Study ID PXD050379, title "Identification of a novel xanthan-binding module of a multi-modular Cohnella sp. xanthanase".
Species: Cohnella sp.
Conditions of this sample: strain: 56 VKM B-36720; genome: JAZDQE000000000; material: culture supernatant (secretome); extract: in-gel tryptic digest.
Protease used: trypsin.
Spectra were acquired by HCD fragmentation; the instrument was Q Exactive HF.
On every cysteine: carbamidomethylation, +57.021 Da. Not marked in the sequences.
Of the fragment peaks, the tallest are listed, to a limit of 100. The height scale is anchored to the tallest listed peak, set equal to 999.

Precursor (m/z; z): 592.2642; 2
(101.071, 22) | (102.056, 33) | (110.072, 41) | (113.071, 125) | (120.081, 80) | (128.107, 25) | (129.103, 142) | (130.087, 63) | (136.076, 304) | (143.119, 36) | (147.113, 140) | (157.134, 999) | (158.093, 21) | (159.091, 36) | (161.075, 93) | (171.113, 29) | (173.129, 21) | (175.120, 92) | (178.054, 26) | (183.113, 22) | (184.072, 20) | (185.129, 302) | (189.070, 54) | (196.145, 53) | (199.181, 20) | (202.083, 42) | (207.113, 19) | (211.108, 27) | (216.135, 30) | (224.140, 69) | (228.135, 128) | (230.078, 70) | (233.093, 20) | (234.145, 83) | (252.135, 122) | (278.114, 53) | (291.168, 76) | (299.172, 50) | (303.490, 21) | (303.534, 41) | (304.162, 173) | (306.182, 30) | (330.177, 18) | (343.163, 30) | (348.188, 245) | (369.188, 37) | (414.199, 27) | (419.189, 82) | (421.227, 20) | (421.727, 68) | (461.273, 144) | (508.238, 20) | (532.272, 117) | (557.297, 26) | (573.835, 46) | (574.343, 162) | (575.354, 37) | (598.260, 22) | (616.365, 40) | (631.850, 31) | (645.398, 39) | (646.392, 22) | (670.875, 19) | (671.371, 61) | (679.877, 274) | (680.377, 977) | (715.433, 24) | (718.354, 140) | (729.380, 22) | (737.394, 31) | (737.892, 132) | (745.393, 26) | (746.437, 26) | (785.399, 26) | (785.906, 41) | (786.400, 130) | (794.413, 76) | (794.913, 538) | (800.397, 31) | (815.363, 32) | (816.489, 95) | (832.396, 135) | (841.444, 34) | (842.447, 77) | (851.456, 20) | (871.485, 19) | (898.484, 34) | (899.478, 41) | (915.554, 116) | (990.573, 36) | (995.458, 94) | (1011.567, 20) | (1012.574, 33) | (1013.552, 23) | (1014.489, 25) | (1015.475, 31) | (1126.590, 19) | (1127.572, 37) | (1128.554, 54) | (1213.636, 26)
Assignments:
y1+	175.12
y2+	304.16
y3+	419.19
y4+	532.27
y5+	718.35
y6+	832.40
y7+	995.46
b2+	189.07
y1-NH3+	158.09
y6-NH3+	815.36
a2+	161.08
Imm-E	102.06
Imm-Y	136.08
Imm-W	159.09
Proposed peptides:
1) GMYNWIDER (99%)
Calculated monoisotopic mass: 1182.5128 Da; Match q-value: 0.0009; Source protein: Cytochrome b6 (KB449_11085, A0ABT6TG17)